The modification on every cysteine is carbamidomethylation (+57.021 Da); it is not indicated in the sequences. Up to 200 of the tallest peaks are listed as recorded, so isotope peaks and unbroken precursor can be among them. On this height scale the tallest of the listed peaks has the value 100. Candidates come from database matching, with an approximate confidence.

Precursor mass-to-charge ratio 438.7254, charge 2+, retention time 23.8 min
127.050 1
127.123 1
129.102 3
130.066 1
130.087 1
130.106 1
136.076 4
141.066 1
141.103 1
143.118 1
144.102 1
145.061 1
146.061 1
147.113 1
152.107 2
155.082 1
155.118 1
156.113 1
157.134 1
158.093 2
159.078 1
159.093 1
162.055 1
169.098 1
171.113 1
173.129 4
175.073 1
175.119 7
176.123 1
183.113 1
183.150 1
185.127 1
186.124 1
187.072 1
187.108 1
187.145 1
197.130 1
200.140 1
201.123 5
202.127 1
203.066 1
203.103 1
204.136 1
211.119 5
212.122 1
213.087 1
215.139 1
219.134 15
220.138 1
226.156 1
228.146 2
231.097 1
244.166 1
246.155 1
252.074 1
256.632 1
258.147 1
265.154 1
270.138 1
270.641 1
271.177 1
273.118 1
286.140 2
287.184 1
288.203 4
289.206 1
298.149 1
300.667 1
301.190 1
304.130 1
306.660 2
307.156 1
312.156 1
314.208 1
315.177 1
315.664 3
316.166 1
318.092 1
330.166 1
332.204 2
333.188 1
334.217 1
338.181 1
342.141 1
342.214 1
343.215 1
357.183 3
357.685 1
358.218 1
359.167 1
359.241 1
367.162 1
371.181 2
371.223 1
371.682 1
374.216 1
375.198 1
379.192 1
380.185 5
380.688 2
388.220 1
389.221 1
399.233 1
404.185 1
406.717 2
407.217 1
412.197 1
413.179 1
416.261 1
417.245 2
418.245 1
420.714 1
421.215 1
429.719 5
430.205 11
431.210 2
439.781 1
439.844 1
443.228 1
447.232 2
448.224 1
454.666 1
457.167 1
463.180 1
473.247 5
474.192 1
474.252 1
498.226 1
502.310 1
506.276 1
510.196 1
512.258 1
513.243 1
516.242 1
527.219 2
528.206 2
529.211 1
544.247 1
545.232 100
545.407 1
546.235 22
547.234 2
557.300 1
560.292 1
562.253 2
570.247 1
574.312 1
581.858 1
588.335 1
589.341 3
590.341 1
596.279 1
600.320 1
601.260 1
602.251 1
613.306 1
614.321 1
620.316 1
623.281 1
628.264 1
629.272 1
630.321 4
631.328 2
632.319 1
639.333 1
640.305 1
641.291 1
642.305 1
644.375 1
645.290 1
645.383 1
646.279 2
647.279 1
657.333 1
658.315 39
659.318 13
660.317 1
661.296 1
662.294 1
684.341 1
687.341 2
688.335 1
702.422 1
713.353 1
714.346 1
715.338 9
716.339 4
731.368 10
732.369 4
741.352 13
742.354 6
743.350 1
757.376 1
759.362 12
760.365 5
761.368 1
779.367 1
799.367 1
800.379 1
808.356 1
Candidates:
  ARSDDLTV: confident, 99%
Formula: C35H61N11O15
Calculated mass: 875.4349 Da
Precursor error: +1.6 ppm
Intensity explained: 69%
Cleavages seen: 6 of 7
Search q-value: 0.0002
Source protein: Gap junction alpha-8 protein (GJA8, P48165)
Protein positions: 426-433
Species: Homo sapiens
Measured neutral mass: 875.436 Da
Peak annotations: 219.134 y2 | 228.146 b2 | 315.177 b3 | 430.205 b4 | 545.232 b5 | 273.118 b5++ | 658.315 b6 | 759.362 b7 | 380.185 b7++ | 201.123 y2-H2O | 314.208 y3-H2O | 211.119 b2-NH3 | 298.149 b3-NH3 | 412.197 b4-H2O | 413.179 b4-NH3 | 527.219 b5-H2O | 528.206 b5-NH3 | 640.305 b6-H2O | 641.291 b6-NH3 | 741.352 b7-H2O | 371.181 b7-H2O++ | 287.184 a3 | 630.321 a6 | 731.368 a7 | 429.719 parent-H2O++ | 175.073 SD-CO internal | 187.145 LT-CO internal | 197.130 LT-H2O internal | 203.066 SD internal | 215.139 LT internal | 312.156 DLT-H2O internal | 318.092 SDD internal | 330.166 DLT internal | 359.167 RSD internal | 474.192 RSDD internal | 202.127 y2-H2O isotope | 212.122 b2-NH3 isotope | 220.138 y2 isotope | 371.682 b7-H2O++ isotope | 380.688 b7++ isotope | 431.210 b4 isotope | 529.211 b5-NH3 isotope | 546.235 b5 isotope | 547.234 b5 2nd isotope | 631.328 a6 isotope | 659.318 b6 isotope | 660.317 b6 2nd isotope | 732.369 a7 isotope | 742.354 b7-H2O isotope | 760.365 b7 isotope | 761.368 b7 2nd isotope

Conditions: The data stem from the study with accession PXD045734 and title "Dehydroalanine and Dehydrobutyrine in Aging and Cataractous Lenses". Sample organism: Homo sapiens. Sample conditions: material: lens fiber cells; extract: urea-insoluble fraction. Proteins were cut into peptides with trypsin. MS/MS on Q Exactive, fragmentation by HCD.